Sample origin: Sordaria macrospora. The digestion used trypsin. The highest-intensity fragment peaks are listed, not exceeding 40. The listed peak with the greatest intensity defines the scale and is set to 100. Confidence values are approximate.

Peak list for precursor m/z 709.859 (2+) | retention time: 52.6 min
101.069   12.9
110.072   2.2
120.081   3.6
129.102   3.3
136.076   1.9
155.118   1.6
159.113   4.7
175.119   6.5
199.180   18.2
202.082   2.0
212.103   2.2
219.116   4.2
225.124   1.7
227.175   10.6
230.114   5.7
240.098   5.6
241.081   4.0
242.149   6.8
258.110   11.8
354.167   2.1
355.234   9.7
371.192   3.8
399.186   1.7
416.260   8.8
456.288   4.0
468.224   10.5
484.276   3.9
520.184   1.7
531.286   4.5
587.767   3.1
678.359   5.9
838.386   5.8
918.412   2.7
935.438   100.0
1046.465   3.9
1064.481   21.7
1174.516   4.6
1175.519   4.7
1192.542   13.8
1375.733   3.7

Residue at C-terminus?
R, arginine.

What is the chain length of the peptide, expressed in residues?
11 residues.

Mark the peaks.
mz,ion
175.119,y1
416.260,y3
531.286,y4
678.359,y5
838.386,y6
935.438,y7
468.224,y7^2
1064.481,y8
1192.542,y9
227.175,b2
355.234,b3
484.276,b4
918.412,y7-NH3
1046.465,y8-H2O
1175.519,y9-NH3
587.767,y9-H2O^2
199.180,a2
230.114,int QE-CO
240.098,int QE-H2O
242.149,int LQ
258.110,int QE
371.192,int LQE
520.184,int PC(+57.02)FD
120.081,F immonium

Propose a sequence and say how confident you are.
- ILQEPC(+57.02)FDQLR [0.99]